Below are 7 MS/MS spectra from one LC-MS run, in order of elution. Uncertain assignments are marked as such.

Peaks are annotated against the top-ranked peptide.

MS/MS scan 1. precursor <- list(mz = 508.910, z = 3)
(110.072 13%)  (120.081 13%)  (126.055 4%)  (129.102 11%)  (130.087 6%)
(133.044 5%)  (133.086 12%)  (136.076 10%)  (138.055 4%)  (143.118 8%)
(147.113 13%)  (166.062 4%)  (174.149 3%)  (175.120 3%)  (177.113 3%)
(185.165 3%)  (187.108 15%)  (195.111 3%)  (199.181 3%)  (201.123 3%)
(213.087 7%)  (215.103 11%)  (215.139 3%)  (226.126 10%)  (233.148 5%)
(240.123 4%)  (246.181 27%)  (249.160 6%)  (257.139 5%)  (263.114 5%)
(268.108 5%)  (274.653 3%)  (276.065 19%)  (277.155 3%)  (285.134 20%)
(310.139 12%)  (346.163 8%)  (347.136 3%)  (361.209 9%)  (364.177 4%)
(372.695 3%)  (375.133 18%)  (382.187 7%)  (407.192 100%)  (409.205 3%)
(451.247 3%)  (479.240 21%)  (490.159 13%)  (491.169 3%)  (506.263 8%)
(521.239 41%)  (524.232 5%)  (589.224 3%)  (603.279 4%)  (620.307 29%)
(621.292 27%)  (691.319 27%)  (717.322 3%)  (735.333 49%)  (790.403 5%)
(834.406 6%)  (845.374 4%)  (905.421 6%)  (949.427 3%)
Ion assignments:
147.11 → y1+ +K
246.18 → y2+ +V
361.21 → y3+ +D
621.29 → y5+ +VC[+58.0055]
735.33 → y6+ +N
834.41 → y7+ +V
949.43 → y8+ +D
285.13 → b2+ +FH
382.19 → b3+ +P
479.24 → b4+ +P
240.12 → b4++
691.32 → b6+ +PD
346.16 → b6++
129.10 → y1-H2O+
130.09 → y1-NH3+
603.28 → y5-H2O+
717.32 → y6-H2O+
364.18 → b3-H2O+
257.14 → a2+
451.25 → a4+
310.14 → int. PPD
375.13 → int. NVC[+58.0055]
407.19 → int. PPPD
490.16 → int. NVC[+58.0055]D
506.26 → int. PPPDV
620.31 → int. PPPDVN
110.07 → imm(H)
120.08 → imm(F)
Best match: FHPPPDVNVC[+58.0055]DVK (strong)

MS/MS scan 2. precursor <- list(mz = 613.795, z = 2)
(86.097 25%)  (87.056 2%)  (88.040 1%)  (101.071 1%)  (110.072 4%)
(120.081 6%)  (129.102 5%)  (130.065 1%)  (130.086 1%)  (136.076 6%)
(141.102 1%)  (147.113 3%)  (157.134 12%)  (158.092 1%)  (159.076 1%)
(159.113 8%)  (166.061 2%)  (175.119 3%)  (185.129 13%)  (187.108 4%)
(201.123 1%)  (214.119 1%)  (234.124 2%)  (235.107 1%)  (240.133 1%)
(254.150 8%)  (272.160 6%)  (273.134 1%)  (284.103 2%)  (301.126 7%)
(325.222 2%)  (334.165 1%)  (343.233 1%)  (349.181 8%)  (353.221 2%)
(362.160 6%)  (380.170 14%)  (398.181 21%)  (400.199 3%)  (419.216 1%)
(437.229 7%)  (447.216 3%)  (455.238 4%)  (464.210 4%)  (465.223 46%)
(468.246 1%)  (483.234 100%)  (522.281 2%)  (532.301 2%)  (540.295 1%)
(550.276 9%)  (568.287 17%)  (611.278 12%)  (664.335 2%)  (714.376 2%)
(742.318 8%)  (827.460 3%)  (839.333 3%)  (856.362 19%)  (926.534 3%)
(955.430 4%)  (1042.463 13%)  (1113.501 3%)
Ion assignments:
175.12 → y1+ +R
349.18 → y3+ +SS
464.21 → y4+ +N(deam)
611.28 → y5+ +F
742.32 → y6+ +M
856.36 → y7+ +N
955.43 → y8+ +V
1042.46 → y9+ +S
1113.50 → y10+ +A
185.13 → b2+ +LA
272.16 → b3+ +S
158.09 → y1-NH3+
839.33 → y7-NH3+
254.15 → b3-H2O+
353.22 → b4-H2O+
468.25 → b5-NH3+
157.13 → a2+
86.10 → imm(L/I)
87.06 → imm(N)
120.08 → imm(F)
Best match: LASVNMFN(deam)SSR (very strong)
Formula: C51H83N15O18S | Calculated monoisotopic mass: 1225.5761 Da | Protein match: Glutathione hydrolase (Ggt1, G3HY25) | Residues: 112-122 | Species: Cricetulus griseus | Order not fixed by the main ion series: none

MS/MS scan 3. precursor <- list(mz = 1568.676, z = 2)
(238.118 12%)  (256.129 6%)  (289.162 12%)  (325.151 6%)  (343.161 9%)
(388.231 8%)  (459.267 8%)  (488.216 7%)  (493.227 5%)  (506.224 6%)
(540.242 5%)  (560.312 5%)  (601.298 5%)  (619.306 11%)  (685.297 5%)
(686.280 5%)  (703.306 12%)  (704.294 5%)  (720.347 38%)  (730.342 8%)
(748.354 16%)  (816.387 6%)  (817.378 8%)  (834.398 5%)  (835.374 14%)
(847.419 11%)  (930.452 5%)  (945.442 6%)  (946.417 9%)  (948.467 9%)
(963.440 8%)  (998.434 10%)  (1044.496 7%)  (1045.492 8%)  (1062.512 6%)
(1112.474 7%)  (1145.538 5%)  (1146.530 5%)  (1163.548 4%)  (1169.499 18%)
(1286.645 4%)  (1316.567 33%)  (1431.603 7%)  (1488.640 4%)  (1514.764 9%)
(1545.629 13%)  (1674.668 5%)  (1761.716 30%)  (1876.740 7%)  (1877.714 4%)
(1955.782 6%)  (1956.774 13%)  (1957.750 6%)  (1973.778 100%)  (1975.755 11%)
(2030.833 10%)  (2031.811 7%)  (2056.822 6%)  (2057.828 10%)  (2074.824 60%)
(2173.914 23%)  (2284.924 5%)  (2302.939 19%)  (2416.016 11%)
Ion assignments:
289.16 → y2+ +NR
388.23 → y3+ +V
459.27 → y4+ +A
560.31 → y5+ +T
835.37 → y7+ +NC[+58.0055]
998.43 → y8+ +Y
1112.47 → y9+ +N
1169.50 → y10+ +G
1316.57 → y11+ +F
1431.60 → y12+ +D
1545.63 → y13+ +N
1674.67 → y14+ +E
1761.72 → y15+ +S
1876.74 → y16+ +D
1973.78 → y17+ +P
2074.82 → y18+ +T
2173.91 → y19+ +V
2302.94 → y20+ +E
834.40 → b8+
963.44 → b9+ +E
1062.51 → b10+ +V
1163.55 → b11+ +T
2416.02 → b22+
1955.78 → y17-H2O+
1956.77 → y17-NH3+
2056.82 → y18-H2O+
2057.83 → y18-NH3+
540.24 → b6-H2O+
703.31 → b7-H2O+
704.29 → b7-NH3+
816.39 → b8-H2O+
817.38 → b8-NH3+
945.44 → b9-H2O+
946.42 → b9-NH3+
1044.50 → b10-H2O+
1045.49 → b10-NH3+
1145.54 → b11-H2O+
1146.53 → b11-NH3+
2284.92 → b21-NH3+
238.12 → int. PSA-H2O
256.13 → int. PSA
343.16 → int. PSAS
493.23 → int. SYLE
506.22 → int. PSASY
619.31 → int. PSASYL
Best match: NTPSASYLEVTPDSENDFGNYNC[+58.0055]TAVNR (strong)

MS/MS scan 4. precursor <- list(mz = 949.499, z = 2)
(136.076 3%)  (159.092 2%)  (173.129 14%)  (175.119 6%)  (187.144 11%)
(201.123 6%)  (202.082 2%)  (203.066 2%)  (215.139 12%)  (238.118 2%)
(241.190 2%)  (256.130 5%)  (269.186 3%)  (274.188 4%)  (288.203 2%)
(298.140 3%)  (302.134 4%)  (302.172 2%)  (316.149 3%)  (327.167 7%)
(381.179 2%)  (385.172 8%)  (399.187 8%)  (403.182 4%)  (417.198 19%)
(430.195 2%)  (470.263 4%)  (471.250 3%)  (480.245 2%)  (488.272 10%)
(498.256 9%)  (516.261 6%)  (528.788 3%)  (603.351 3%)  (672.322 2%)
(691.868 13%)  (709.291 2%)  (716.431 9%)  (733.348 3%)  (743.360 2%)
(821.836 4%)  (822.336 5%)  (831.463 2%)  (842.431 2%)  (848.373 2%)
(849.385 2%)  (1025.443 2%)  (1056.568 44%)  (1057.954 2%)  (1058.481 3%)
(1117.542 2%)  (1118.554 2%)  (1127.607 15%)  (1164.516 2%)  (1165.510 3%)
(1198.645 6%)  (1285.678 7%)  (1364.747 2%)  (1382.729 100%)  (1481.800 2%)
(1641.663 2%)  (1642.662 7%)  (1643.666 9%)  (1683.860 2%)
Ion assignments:
175.12 → y1+ +R
274.19 → y2+ +V
603.35 → y5+ +SLE
716.43 → y6+ +L
831.46 → y7+ +N(deam)
1056.57 → y9+ +PQ
528.79 → y9++
1127.61 → y10+ +A
1198.65 → y11+ +A
1285.68 → y12+ +S
1382.73 → y13+ +P
691.87 → y13++
1481.80 → y14+ +V
1683.86 → y16+ +SD
215.14 → b2+ +TL
302.17 → b3+ +S
417.20 → b4+ +D
842.43 → b9+
399.19 → b4-H2O+
498.26 → b5-H2O+
187.14 → a2+
173.13 → int. LS-CO
201.12 → int. LS
203.07 → int. SD
238.12 → int. PSA-H2O
256.13 → int. PSA
298.14 → int. LSD-H2O
302.13 → int. SDV
316.15 → int. LSD
327.17 → int. PSAA
Best match: TLSDVPSAAPQN(deam)LSLEVR (very strong)
Formula: C81H136N22O30 | Calculated monoisotopic mass: 1896.9793 Da | Order not fixed by the main ion series: T1-L2, P10-Q11, S14-E16

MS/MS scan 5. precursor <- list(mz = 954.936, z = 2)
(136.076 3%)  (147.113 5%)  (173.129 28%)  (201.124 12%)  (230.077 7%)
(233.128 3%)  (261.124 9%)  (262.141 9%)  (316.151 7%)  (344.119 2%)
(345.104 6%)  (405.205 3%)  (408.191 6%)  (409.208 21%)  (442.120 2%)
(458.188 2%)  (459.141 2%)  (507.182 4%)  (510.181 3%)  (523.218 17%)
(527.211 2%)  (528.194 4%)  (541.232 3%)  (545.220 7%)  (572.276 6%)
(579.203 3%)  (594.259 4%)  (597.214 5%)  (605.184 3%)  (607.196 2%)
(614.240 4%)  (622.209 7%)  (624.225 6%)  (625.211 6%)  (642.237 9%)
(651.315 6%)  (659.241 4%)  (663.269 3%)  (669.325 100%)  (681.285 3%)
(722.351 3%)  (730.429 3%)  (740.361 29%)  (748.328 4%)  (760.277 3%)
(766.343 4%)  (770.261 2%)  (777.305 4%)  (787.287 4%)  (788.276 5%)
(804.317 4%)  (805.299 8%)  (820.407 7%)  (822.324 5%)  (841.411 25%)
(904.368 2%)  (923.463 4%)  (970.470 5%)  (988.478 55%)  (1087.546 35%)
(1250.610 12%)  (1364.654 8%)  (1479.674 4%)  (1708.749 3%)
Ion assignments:
147.11 → y1+ +K
262.14 → y2+ +N(deam)
409.21 → y3+ +F
572.28 → y4+ +Y
669.33 → y5+ +P
740.36 → y6+ +A
841.41 → y7+ +T
988.48 → y8+ +F
1087.55 → y9+ +V
1250.61 → y10+ +Y
1364.65 → y11+ +N
1479.67 → y12+ +D
1708.75 → y14+ +DN
201.12 → b2+ +SL
316.15 → b3+ +D
545.22 → b5+ +ND
822.32 → b7+ +NY
970.47 → y8-H2O+
527.21 → b5-H2O+
528.19 → b5-NH3+
642.24 → b6-NH3+
804.32 → b7-H2O+
805.30 → b7-NH3+
904.37 → b8-NH3+
173.13 → a2+
230.08 → int. DN
233.13 → int. PY-CO
261.12 → int. PY
344.12 → int. NDN
345.10 → int. DND
408.19 → int. PYF
458.19 → int. LDND
507.18 → int. NDNY
523.22 → int. PYFN(deam)
136.08 → imm(Y)
Best match: SLDNDNYVFTAPYFN(deam)K (very strong)
Formula: C88H121N19O29 | Calculated monoisotopic mass: 1907.8578 Da | Order not fixed by the main ion series: S1-L2

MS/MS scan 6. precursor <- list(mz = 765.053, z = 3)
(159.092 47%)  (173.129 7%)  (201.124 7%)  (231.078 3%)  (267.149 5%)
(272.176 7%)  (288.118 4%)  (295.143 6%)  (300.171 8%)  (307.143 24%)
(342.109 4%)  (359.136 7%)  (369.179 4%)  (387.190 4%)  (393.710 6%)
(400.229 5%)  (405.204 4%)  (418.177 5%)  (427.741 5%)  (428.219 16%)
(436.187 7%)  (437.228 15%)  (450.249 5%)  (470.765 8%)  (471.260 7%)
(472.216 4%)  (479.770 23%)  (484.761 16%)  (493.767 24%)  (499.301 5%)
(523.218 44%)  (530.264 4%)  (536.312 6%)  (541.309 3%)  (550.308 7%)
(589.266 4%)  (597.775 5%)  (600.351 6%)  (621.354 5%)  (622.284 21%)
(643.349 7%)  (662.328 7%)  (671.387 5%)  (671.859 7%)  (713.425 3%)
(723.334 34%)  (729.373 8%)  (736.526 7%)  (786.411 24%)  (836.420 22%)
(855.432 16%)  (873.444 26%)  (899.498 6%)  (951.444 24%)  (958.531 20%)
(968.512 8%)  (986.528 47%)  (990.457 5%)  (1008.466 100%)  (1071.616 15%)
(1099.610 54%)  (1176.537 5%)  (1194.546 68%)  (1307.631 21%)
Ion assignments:
951.44 → y8+
1008.47 → y9+ +G
1194.55 → y10+ +W
597.78 → y10++
1307.63 → y11+ +L
400.23 → b3+ +RKN[+0.9840]
499.30 → b4+ +V
600.35 → b5+ +T
671.39 → b6+ +A
786.41 → b7+ +D
393.71 → b7++
873.44 → b8+ +S
437.23 → b8++
986.53 → b9+ +I
493.77 → b9++
1099.61 → b10+ +L
550.31 → b10++
643.35 → b11++ +W
671.86 → b12++ +G
990.46 → y9-H2O+
1176.54 → y10-H2O+
589.27 → y10-NH3++
855.43 → b8-H2O+
428.22 → b8-H2O++
968.51 → b9-H2O+
484.76 → b9-H2O++
541.31 → b10-H2O++
958.53 → a9+
1071.62 → a10+
173.13 → int. VT-CO
201.12 → int. VT
272.18 → int. LW-CO
288.12 → int. TAD
300.17 → int. LW
387.19 → int. N[+0.9840]VTA
159.09 → imm(W)
Best match: RKN[+0.9840]VTADSILWGNLTVSEC[+58.0055]K (strong)
Protein match: Anion exchange protein (Slc4a7, A0A9J7F1C7) | Residues: 797-816 | Species: Cricetulus griseus

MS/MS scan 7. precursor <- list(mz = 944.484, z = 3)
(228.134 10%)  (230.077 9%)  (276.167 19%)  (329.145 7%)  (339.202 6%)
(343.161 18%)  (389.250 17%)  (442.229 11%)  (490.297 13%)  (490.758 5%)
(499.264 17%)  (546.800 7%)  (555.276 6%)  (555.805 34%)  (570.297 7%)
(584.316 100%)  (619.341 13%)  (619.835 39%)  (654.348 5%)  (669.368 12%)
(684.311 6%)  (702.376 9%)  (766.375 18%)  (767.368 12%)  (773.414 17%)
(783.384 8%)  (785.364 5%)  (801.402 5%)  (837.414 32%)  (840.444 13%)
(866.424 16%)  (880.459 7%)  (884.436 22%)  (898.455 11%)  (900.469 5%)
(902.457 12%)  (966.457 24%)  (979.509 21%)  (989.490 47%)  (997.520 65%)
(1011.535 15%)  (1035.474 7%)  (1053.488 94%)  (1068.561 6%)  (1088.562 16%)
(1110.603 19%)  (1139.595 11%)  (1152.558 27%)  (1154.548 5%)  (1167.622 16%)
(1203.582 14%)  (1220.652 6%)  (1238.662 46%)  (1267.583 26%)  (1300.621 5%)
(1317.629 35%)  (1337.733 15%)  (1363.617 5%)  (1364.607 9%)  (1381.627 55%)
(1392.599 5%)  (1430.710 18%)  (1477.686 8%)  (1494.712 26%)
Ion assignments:
276.17 → y2+ +TR
389.25 → y3+ +L
490.30 → y4+ +T
619.34 → y5+ +E
766.38 → y6+ +M(ox)
837.41 → y7+ +A
966.46 → y8+ +E
1053.49 → y9+ +S
1152.56 → y10+ +V
1267.58 → y11+ +N(deam)
1381.63 → y12+ +N
1494.71 → y13+ +I
654.35 → b6+
783.38 → b7+ +E
884.44 → b8+ +T
997.52 → b9+ +L
1110.60 → b10+ +L
1167.62 → b11+ +G
1238.66 → b12+ +A
1337.73 → b13+ +V
702.38 → y6-CH4SO+
773.41 → y7-CH4SO+
902.46 → y8-CH4SO+
989.49 → y9-CH4SO+
1035.47 → y9-H2O+
1088.56 → y10-CH4SO+
1203.58 → y11-CH4SO+
1317.63 → y12-CH4SO+
1363.62 → y12-H2O+
1364.61 → y12-NH3+
1430.71 → y13-CH4SO+
1477.69 → y13-NH3+
866.42 → b8-H2O+
979.51 → b9-H2O+
1220.65 → b12-H2O+
228.13 → int. IN
230.08 → int. NN(deam)
329.15 → int. NN(deam)V
339.20 → int. PIQ
343.16 → int. INN(deam)
442.23 → int. VINN(deam)
555.28 → int. PIQTN(deam)
Best match: VPIQTN(deam)ETLLGAVINN(deam)VSEAM(ox)ETLTR (moderate) or PVIQTN(deam)ETLLGAVINN(deam)VSEAM(ox)ETLTR (very weak)
Two adjacent residues could be the other way round.

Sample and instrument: The origin of the sample is Cricetulus griseus. Cell surface glycans oxidised with periodate, labelled with biocytin hydrazide; lysis, trypsin digestion, streptavidin capture of glycopeptides, PNGaseF release; nano-LC-ESI-MS/MS on Q Exactive HF-X. The sample: strain: CHO cells; material: cells; extract: cell surface capture N-glycopeptides (biotin hydrazide, streptavidin, PNGaseF release). Proteins were proteolysed with trypsin. Spectra were acquired on Q Exactive HF-X.